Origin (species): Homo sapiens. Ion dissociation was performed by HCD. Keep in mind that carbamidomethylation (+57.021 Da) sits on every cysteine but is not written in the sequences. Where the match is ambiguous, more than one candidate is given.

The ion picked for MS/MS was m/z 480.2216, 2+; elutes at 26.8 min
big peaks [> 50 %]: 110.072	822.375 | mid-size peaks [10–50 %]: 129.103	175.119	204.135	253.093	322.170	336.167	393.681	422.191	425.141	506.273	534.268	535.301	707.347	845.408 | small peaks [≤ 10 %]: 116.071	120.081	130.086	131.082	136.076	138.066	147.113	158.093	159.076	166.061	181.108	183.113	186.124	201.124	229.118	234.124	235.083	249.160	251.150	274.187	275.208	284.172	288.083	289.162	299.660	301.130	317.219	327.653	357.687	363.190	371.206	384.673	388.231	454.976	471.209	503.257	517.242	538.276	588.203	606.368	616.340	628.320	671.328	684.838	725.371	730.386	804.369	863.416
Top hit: HDGDFNVR
Probability correct: 0.99
Modified residues: none | Elemental formula: C40H58N14O14 | Theoretical neutral mass: 958.4257 Da | Bond coverage: 6 of 7 | Taxon: Homo sapiens
Fragment matches: immonium H at 110.072 | immonium F at 120.081 | y(1)-NH3 at 158.093 | y(1) at 175.119 | b(2)-H2O at 235.083 | b(2) at 253.093 | y(2) at 274.187 | internal-DGD at 288.083 | y(3)-NH3 at 371.206 | y(3) at 388.231 | b(4) at 425.141 | y(4) at 535.301 | y(6) at 707.347 | y(7)-H2O at 804.369 | y(7) at 822.375